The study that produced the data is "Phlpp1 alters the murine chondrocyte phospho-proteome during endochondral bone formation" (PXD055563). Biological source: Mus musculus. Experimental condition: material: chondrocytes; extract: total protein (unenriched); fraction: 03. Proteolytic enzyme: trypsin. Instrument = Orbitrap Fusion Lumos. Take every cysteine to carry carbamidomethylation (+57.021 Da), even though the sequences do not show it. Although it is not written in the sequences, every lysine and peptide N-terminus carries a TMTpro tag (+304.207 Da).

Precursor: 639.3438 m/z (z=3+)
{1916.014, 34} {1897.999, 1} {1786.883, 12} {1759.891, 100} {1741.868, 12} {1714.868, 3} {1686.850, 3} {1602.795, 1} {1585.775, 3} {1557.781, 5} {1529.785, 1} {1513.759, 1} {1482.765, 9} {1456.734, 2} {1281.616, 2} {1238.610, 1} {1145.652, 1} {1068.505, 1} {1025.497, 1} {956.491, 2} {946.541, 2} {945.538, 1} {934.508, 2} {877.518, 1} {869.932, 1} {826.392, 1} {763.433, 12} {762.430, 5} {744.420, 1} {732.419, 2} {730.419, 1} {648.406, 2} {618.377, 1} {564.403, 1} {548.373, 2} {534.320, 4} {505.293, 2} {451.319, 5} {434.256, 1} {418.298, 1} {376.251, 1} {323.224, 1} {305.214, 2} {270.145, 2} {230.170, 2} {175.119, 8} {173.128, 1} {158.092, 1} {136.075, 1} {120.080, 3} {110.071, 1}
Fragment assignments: 120.080 = imm. F, 158.092 = y1-NH3, 175.119 = y1, 305.214 = intact tag, 434.256 = b1, 505.293 = b2, 618.377 = b3, 732.419 = b4, 934.508 = y8, 1068.505 = y9-NH3, 1281.616 = y11-NH3, 1456.734 = b10, 1482.765 = y13, 1529.785 = a11, 1557.781 = b11, 1916.014 = parent
Proposed sequence: EAINVEQAFQTIAR with a sodium ion in place of a proton (+21.982 Da); the site is not settled
Confidence: 90%
Species: Mus musculus; Measured neutral mass: 1915.010 Da